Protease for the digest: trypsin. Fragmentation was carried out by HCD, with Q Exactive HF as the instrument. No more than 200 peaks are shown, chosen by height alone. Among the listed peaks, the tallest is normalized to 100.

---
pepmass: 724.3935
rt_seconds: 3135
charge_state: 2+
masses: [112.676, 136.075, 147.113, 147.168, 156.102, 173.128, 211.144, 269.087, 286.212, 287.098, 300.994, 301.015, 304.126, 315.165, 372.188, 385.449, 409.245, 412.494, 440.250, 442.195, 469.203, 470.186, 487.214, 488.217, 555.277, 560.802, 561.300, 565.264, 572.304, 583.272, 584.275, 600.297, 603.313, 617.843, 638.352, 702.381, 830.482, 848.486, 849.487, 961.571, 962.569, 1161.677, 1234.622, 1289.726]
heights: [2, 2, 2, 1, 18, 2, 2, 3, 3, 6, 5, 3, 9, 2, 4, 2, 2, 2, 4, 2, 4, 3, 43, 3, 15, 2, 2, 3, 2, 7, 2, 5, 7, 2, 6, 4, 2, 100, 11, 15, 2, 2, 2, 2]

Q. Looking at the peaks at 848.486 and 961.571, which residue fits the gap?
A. The spacing of 113.085 matches leucine or isoleucine (L/I), whose residue mass is 113.084.

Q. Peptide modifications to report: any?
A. Reportable modification: yes; lactylation on K4.

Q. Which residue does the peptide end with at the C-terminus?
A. It is lysine (K).

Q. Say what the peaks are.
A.
y1: 147.113
y3: 409.245
y5: 638.352
y7: 848.486
y8: 961.571
y9: 1161.677
b3: 287.098
b4: 487.214
b5: 600.297
y7-H2O: 830.482
b3-H2O: 269.087
b4-H2O: 469.203
b4-NH3: 470.186
b5-NH3: 583.272
a5: 572.304
IP internal: 211.144
NK[Lactyl] internal: 315.165
GNK[Lactyl] internal: 372.188
PITQ internal: 440.250
PITQY internal: 603.313
PITQYV internal: 702.381
immonium Y: 136.075
b4 isotope: 488.217
b5-NH3 isotope: 584.275
y7 isotope: 849.487
y8 isotope: 962.569

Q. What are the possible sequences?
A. DGNK[Lactyl]IPITQYVK
P(correct): 0.90

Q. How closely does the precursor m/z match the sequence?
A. The deviation from the calculated m/z of 724.3932 is +0.4 ppm.

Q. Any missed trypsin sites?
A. There are none.